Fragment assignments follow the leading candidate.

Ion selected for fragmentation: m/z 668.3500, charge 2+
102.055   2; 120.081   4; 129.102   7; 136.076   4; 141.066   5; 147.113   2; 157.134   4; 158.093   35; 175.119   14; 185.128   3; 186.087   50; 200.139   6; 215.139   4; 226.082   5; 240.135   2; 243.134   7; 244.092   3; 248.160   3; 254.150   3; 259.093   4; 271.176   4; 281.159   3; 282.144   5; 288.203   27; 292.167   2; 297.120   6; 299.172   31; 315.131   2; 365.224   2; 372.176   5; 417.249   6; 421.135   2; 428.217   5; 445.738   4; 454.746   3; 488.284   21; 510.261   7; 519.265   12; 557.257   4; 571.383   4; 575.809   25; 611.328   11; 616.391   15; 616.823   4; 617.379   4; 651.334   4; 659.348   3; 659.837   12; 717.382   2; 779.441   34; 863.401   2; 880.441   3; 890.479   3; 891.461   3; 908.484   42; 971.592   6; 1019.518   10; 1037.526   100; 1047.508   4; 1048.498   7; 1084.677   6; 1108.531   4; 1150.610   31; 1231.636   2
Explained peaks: 175.119 (y1), 288.203 (y2), 417.249 (y3), 488.284 (y4), 779.441 (y6), 908.484 (y7), 454.746 (y7^2+), 1037.526 (y8), 519.265 (y8^2+), 1150.610 (y9), 575.809 (y9^2+), 611.328 (y10^2+), 186.087 (b2), 299.172 (b3), 428.217 (b4), 557.257 (b5), 1048.498 (b9), 890.479 (y7-H2O), 891.461 (y7-NH3), 445.738 (y7-H2O^2+), 1019.518 (y8-H2O), 510.261 (y8-H2O^2+), 281.159 (b3-H2O), 282.144 (b3-NH3), 158.093 (a2), 271.176 (a3), 659.348 (precursor-H2O^2+), 659.837 (precursor-NH3^2+), 157.134 (int. AI-CO), 185.128 (int. AI), 200.139 (int. KA), 215.139 (int. IE-CO), 243.134 (int. IE), 259.093 (int. EE), 292.167 (int. YK), 372.176 (int. IEE), 102.055 (immonium E), 136.076 (immonium Y)
Likeliest peptide: NAIEEYKAELR
Confidence in the match: 99%
PTMs: none
Elemental formula: C58H94N16O20
Precursor mass error: +1.8 ppm
Intensity explained: 84%
Bond coverage: 9 of 10
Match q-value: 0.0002
Precursor neutral mass: 1334.685 Da
Order not shown by the fragments: Y6-K7

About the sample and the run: Source organism: Vibrio cholerae O1 biovar El Tor str. N16961. The sample: strain: N16961; material: membrane fraction; fraction: gel band 10. Digestion was done with trypsin. Spectrometer: Orbitrap Fusion Lumos.